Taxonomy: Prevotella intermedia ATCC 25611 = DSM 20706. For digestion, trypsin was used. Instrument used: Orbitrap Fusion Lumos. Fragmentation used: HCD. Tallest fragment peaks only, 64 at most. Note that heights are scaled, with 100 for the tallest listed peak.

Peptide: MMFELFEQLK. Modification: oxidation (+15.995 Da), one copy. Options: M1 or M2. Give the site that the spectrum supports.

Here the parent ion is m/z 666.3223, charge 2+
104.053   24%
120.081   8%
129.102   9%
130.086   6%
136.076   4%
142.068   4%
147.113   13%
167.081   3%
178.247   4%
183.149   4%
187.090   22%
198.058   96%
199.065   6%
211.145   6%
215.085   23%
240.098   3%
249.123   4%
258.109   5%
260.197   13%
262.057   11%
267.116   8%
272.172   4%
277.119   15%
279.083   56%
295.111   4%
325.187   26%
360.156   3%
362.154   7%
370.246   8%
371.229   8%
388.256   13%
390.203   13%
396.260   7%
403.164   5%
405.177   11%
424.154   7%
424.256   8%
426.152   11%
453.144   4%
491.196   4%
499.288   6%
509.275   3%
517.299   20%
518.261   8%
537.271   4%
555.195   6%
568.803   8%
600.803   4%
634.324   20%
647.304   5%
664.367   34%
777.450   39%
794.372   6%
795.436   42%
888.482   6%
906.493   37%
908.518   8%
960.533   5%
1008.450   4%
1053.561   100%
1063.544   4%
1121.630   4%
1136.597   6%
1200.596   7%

Modified at M2: MM(ox)FELFEQLK. Checked against y_9++ at 600.803 and y_9 at 1200.596: M2 fits, no fit for M1.

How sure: near certain
Peak identities:
Imm-M	104.05
Imm-F	120.08
y_1-H2O	129.10
y_1-NH3	130.09
y_1	147.11
b_2-CH4SO	215.09
EQ-H2O internal	240.10
FE-CO internal	249.12
EQ internal	258.11
y_2	260.20
M(ox)F-CO internal	267.12
FE internal	277.12
b_2	279.08
M(ox)F internal	295.11
b_3-CH4SO	362.15
y_3-H2O	370.25
y_3-NH3	371.23
y_3	388.26
FEL internal	390.20
FEQ internal	405.18
M(ox)FE internal	424.15
b_3	426.15
b_4-CH4SO	491.20
y_4-H2O	499.29
y_4	517.30
LFEQ internal	518.26
FELF internal	537.27
b_4	555.20
y_9-CH4SO++	568.80
y_9++	600.80
precursor-CH4SO++	634.32
y_5	664.37
y_6	777.45
y_7-H2O	888.48
y_7	906.49
b_8-CH4SO	1008.45
y_8	1053.56
y_9-CH4SO	1136.60
y_9	1200.60